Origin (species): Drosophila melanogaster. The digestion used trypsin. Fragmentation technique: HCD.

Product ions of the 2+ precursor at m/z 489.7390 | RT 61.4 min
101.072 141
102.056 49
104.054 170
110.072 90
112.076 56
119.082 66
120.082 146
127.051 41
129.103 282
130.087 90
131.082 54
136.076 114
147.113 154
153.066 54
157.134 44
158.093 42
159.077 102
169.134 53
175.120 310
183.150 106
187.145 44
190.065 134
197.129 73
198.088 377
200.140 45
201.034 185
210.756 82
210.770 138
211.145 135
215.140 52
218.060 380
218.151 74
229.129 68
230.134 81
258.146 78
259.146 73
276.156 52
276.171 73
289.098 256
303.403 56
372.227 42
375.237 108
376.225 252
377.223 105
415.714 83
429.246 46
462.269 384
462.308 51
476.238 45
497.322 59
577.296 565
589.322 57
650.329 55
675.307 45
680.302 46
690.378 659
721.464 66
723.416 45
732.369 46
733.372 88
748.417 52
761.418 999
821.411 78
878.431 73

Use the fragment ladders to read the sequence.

The 2+ precursor ion, m/z 489.7390, has neutral mass 977.463 Da.

Series: y; read from: C-terminus; start: water plus a proton (19.018):
y1 175.120: +156.102 = R
y2 276.171: +101.051 = T
y3 375.237: +99.066 = V
y4 462.269: +87.032 = S
y5 577.296: +115.027 = D
y6 690.378: +113.082 = L/I
y7 761.418: +71.040 = A
Delta mass, final y ion to intact peptide (MH+): 217.05 = maybe C(+57.02) + G; order not shown

b series (read from the N-terminus; start 1.007, a proton):
b2 218.060: +217.053 = maybe C(+57.02) + G; order not shown
b3 289.098: +71.038 = A

Together the steps give {217.053}ALDSVTR, with each open stretch written as its mass. Each L may be isoleucine.

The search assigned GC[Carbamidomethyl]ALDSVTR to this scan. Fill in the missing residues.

- GC[Carbamidomethyl]: calculated 217.052, observed 217.053
Its calculated mass is 977.460 Da, and the precursor gives 977.463.

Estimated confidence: very strong
Fragment matches: 175.120 y1, 276.171 y2, 375.237 y3, 462.269 y4, 577.296 y5, 690.378 y6, 761.418 y7, 218.060 b2, 289.098 b3, 158.093 y1-17, 190.065 a2